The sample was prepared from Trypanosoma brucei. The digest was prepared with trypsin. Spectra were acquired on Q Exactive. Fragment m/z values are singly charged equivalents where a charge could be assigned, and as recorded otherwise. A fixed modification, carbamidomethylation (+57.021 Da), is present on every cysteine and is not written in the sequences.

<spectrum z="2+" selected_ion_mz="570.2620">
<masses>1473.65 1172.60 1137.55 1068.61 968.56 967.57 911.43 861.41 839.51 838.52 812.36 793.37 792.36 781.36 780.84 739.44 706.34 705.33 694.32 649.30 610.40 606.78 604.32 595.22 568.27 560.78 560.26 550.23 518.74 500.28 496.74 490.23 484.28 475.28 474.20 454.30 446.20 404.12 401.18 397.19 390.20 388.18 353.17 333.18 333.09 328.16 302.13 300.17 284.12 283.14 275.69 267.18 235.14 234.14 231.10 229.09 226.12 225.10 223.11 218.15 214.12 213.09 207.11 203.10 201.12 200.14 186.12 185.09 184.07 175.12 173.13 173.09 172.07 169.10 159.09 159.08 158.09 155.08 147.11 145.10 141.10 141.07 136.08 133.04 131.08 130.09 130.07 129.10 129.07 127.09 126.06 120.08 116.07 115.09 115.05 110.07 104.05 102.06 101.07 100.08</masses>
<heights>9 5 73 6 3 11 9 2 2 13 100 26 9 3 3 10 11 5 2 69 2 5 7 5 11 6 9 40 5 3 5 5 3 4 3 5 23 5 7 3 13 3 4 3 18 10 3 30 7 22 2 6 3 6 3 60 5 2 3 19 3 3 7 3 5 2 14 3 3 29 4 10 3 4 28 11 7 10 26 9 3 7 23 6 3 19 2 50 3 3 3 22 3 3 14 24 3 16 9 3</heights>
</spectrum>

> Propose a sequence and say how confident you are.
GGNVYVCGDAK
P(correct): 99%
Other contenders: -

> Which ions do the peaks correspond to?
- y1, 147.11
- y2, 218.15
- y3, 333.18
- y4, 390.20
- y5, 550.23
- y6, 649.30
- y7, 812.36
- y8, 911.43
- b2, 115.05
- b3, 229.09
- b4, 328.16
- y1-18, 129.10
- y1-17, 130.09
- y2-18, 200.14
- y2-17, 201.12
- b5-17, 474.20
- a4, 300.17
- int. CGD, 333.09
- int. CGDA, 404.12
- immonium C(cam), 133.04
- immonium Y, 136.08

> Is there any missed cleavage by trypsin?
None were missed.

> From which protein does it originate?
NADPH--hemoprotein reductase (Tb11.01.0170, Q384I1), residues 580 to 590 (shared; other genes: 1).

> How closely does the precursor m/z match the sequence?
The theoretical m/z is 570.2611, which gives an error of +1.5 ppm.